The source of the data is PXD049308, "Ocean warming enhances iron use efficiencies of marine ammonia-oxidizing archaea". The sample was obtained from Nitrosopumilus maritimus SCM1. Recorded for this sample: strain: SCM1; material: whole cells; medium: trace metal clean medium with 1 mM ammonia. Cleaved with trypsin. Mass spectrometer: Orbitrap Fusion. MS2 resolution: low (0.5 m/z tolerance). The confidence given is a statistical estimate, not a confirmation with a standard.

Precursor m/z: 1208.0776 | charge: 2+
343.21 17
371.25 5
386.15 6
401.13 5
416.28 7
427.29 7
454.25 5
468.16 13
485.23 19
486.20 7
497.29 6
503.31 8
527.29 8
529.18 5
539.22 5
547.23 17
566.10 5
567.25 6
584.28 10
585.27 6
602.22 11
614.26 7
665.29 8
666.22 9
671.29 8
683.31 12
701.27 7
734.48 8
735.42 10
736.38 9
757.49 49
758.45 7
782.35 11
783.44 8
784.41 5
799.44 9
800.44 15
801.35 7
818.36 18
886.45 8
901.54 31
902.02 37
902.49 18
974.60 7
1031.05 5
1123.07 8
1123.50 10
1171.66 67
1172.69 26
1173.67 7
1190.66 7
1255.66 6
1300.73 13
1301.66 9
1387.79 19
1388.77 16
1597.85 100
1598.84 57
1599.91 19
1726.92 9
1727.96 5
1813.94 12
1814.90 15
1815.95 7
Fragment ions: 343.21 is y3 +PVK, 757.49 is y7, 886.45 is y8 +E, 1171.66 is y11 +PTS, 1300.73 is y12 +E, 1387.79 is y13 +S, 1597.85 is y15 +PI, 799.44 is y15²⁺, 1726.92 is y16 +E, 1813.94 is y17 +S, 416.28 is b4, 503.31 is b5 +S, 602.22 is b6 +V, 818.36 is b8 +SE, 454.25 is y4-H2O, 485.23 is b5-H2O, 584.28 is b6-H2O, 671.29 is b7-H2O, 800.44 is b8-H2O, 758.45 is y7 M+1, 1172.69 is y11 M+1, 1301.66 is y12 M+1, 1388.77 is y13 M+1, 1598.84 is y15 M+1, 1814.90 is y17 M+1
Candidate: VNDSSVSEPISEPTSEPTSEPVK, probability 0.99
Molecular formula: C101H163N25O43; Calculated monoisotopic mass: 2414.1337 Da; Matched intensity: 59%; Cleavages seen: 11 of 22; Observed mass: 2414.141 Da